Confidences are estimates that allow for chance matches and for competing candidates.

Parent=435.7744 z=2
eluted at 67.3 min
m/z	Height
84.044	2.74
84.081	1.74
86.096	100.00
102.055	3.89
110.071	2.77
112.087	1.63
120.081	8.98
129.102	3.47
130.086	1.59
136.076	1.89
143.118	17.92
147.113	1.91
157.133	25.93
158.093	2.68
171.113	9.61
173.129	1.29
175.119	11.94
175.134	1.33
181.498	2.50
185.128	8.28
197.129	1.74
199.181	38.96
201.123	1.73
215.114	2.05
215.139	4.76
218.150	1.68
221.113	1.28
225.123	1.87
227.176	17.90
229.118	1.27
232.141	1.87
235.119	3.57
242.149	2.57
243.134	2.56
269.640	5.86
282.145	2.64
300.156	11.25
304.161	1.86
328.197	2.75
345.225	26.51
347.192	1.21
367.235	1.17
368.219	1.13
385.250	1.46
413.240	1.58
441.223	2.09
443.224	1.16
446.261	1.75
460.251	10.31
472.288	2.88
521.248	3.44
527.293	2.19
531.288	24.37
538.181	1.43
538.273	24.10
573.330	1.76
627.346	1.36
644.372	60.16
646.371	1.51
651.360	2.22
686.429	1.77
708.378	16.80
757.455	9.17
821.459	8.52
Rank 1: LLLADLGR, probability 0.99
Mods: none
Chemical formula: C39H71N11O11
Calculated mass: 869.5335 Da
Mass error: +0.9 ppm
Explained intensity: 67%
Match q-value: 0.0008
Species: Toxoplasma gondii
Measured neutral mass: 869.534 Da
Marked peaks: imm L/I at 86.096, imm R-NH3 at 112.087, internal LG-CO at 143.118, y1-NH3+ at 158.093, internal LG at 171.113, y1+ at 175.119, a2+ at 199.181, internal DL-CO at 201.123, y2-NH3+ at 215.114, b2+ at 227.176, internal DL at 229.118, y2+ at 232.141, internal LAD at 300.156, y3-NH3+ at 328.197, y3+ at 345.225, internal LLAD at 413.240, y4-NH3+ at 443.224, y4+ at 460.251, y5+ at 531.288, y6-NH3+ at 627.346, y6+ at 644.372, y7+ at 757.455
Further peaks fit a co-eluting peptide: ALGLELGLPHER [z=3] - b2+ at 185.128, b3+ at 242.149, y2+ at 304.161, y3+ at 441.223, y4+ at 538.273, y5+ at 651.360, y6+ at 708.378, y7+ at 821.459

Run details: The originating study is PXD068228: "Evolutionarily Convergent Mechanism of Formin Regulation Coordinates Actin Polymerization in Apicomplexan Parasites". This sample is of Toxoplasma gondii ME49 origin. Recorded for this sample: strain: ME49; extract: in-gel tryptic digest. The proteins underwent trypsin digestion. Run on Orbitrap Eclipse.